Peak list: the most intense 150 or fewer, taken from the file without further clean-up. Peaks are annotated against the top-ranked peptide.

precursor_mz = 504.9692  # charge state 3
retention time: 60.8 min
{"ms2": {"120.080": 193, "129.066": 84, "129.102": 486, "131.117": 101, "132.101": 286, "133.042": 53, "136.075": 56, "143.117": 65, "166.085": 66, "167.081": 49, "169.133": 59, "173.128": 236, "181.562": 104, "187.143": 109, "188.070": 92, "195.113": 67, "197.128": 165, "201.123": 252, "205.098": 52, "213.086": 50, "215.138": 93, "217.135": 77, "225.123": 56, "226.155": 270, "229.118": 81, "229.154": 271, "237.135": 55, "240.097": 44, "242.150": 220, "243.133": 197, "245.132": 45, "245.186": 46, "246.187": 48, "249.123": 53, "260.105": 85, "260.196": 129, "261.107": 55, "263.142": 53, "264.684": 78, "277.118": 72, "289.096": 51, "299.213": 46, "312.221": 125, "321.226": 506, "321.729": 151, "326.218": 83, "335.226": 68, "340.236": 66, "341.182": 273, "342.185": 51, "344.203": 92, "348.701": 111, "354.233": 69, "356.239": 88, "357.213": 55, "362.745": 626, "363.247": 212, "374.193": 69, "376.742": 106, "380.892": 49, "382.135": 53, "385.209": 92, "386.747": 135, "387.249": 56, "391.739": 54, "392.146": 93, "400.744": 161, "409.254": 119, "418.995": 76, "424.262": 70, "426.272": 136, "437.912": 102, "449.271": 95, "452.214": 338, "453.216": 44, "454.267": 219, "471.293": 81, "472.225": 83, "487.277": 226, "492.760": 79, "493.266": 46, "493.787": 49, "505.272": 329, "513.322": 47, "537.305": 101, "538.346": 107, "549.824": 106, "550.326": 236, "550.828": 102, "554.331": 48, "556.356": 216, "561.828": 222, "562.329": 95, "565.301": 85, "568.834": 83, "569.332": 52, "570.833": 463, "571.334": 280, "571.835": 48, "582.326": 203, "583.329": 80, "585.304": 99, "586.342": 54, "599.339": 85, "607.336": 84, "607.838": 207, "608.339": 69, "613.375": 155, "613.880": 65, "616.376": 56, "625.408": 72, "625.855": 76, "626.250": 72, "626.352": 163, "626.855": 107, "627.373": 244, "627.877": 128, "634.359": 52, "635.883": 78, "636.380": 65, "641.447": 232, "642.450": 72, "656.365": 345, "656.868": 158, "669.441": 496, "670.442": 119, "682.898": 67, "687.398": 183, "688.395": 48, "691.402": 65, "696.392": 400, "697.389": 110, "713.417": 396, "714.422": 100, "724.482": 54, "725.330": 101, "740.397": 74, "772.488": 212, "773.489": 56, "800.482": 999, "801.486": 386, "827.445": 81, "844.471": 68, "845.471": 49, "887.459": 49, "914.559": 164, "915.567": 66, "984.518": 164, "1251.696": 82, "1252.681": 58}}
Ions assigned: y(1) (132.101); y(2)-18 (242.150); y(2)-17 (243.133); b(6)-18^2+ (326.218); b(6)^2+ (335.226); int. PKD (341.182); int. IMP (342.185); y(6)-17^2+ (348.701); b(3) (356.239); y(6)^2+ (357.213); b(7)-18^2+ (391.739); b(7)^2+ (400.744); b(8)^2+ (449.271); int. PKDI (454.267); int. MPKD (472.225); b(9)^2+ (513.322); b(5)-18 (538.346); b(5) (556.356); b(10)-18^2+ (561.828); b(10)-18^2+ M+1 (562.329); b(10)^2+ (570.833); b(10)^2+ M+1 (571.334); b(10)^2+ M+2 (571.835); int. PKDIQ (582.326); int. PKDIQ M+1 (583.329); y(5)-17 (599.339); b(11)^2+ (627.373); b(11)^2+ M+1 (627.877); a(6) (641.447); a(6) M+1 (642.450); b(6) (669.441); b(6) M+1 (670.442); b(12)-17^2+ (682.898); b(12)^2+ (691.402); y(6)-17 (696.392); y(6)-17 M+1 (697.389); y(6) (713.417); y(6) M+1 (714.422); a(7) (772.488); a(7) M+1 (773.489); b(7) (800.482); b(7) M+1 (801.486)
Peptide matches:
#1 AKRVTIMPKDIQL (confidence 0.99)
Calculated mass: 1511.8858 Da
Error: +0.0 ppm
Explained intensity: 39%
Observed mass: 1511.886 Da
Cleavage: one end was not made by the enzyme
Order taken from the database: A1-R3, V4-T5

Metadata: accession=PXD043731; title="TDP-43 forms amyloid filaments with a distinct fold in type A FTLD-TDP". The biological source of the sample is Homo sapiens. The peptides result from digestion with chymotrypsin. MS2 spectra: HCD, acquired on Orbitrap Eclipse.